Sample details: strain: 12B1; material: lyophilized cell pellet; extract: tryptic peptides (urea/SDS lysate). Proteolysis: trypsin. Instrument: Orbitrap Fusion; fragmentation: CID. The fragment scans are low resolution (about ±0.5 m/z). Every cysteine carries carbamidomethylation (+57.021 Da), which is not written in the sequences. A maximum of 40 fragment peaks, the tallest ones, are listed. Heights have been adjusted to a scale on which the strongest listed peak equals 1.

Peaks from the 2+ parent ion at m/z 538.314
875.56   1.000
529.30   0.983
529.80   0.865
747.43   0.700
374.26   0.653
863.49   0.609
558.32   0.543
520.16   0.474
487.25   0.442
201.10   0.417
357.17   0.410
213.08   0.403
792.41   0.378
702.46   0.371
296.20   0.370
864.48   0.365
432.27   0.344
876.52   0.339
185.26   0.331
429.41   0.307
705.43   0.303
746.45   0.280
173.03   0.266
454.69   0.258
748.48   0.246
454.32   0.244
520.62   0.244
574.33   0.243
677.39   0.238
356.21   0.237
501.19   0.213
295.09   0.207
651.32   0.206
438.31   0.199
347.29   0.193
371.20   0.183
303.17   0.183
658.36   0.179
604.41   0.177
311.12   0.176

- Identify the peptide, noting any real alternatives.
  * VLASFALAQR: secure, 99%

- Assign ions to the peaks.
  529.30	prec-H2O^2
374.26	y3
863.49	y8
558.32	y5
487.25	y4
213.08	b2
792.41	y7
702.46	b7
864.48	y8+i
432.27	y8^2
185.26	a2
705.43	y6
356.21	y3-H2O
371.20	b4
303.17	y2

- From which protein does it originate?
  Galactokinase (AB1Y20_002839, A0AB34J943), residues 102 to 111.

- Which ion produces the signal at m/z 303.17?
  That's y2 at m/z 303.17, in other words the last 2 residues (QR), charge 1+.